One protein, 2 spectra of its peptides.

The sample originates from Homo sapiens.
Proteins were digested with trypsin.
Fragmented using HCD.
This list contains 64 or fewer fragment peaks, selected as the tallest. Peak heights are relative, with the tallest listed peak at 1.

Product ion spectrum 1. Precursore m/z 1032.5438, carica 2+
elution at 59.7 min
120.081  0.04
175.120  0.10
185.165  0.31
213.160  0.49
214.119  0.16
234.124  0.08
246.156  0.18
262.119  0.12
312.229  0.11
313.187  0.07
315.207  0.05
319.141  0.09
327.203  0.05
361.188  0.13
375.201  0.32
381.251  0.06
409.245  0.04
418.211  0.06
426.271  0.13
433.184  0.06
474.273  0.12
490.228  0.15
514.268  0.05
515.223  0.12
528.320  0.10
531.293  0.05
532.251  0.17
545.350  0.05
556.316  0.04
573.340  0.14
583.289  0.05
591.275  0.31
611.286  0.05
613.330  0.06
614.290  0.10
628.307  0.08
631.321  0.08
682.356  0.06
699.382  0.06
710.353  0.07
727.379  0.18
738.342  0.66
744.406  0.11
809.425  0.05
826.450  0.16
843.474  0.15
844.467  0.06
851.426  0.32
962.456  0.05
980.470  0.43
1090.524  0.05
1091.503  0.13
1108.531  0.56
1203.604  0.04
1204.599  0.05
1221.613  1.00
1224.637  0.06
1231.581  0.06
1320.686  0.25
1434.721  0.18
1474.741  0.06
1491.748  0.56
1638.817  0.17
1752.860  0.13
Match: LVVNFGNVLQEIFTDEAR
Estimated probability: 0.99
Peak identities:
* 120.081 = immonium F
* 175.120 = y1
* 185.165 = a2
* 213.160 = b2
* 214.119 = int(VN)
* 234.124 = int(NF-CO)
* 246.156 = y2
* 262.119 = int(NF)
* 312.229 = b3
* 313.187 = int(VVN)
* 319.141 = int(NFG)
* 327.203 = int(NVL)
* 361.188 = int(VNF)
* 375.201 = y3
* 409.245 = b4-NH3
* 418.211 = int(VNFG)
* 426.271 = b4
* 433.184 = int(NFGN)
* 490.228 = y4
* 545.350 = a5
* 556.316 = b5-NH3
* 573.340 = b5
* 591.275 = y5
* 613.330 = b6-NH3
* 727.379 = b7-NH3
* 738.342 = y6
* 744.406 = b7
* 826.450 = b8-NH3
* 843.474 = b8
* 851.426 = y7
* 962.456 = y8-H2O
* 980.470 = y8
* 1090.524 = y9-H2O
* 1091.503 = y9-NH3
* 1108.531 = y9
* 1203.604 = y10-H2O
* 1204.599 = y10-H2O iso1
* 1221.613 = y10
* 1320.686 = y11
* 1434.721 = y12
* 1491.748 = y13
* 1638.817 = y14
* 1752.860 = y15

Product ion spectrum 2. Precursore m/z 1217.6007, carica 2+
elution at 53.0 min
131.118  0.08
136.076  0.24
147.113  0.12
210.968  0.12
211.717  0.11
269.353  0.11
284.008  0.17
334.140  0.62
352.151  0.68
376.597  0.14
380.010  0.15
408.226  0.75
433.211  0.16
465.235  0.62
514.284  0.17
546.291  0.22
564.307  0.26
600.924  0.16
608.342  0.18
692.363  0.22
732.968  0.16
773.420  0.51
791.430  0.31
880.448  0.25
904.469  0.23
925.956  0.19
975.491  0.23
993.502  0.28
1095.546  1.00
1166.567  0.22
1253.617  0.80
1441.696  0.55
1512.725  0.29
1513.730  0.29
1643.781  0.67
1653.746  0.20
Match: TSYIVQVMASTSAGGTNGTSINFK
Estimated probability: 0.99
Peak identities:
* 136.076 = immonium Y
* 147.113 = y1
* 334.140 = b3-H2O
* 352.151 = b3
* 408.226 = y3
* 465.235 = b4
* 546.291 = b5-H2O
* 564.307 = b5
* 608.342 = y5
* 692.363 = b6
* 773.420 = b7-H2O
* 791.430 = b7
* 880.448 = y8
* 904.469 = b8-H2O
* 975.491 = b9-H2O
* 993.502 = b9
* 1095.546 = y11
* 1253.617 = y13
* 1441.696 = y15
* 1512.725 = y16
* 1513.730 = y16 iso1
* 1643.781 = y17

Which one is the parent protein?
Interleukin-31 receptor subunit alpha (IL31RA, Q8NI17).

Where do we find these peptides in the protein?
TSYIVQVMASTSAGGTNGTSINFK (488-511), LVVNFGNVLQEIFTDEAR (608-625).

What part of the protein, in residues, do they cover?
They cover 42 of 732 residues (6%).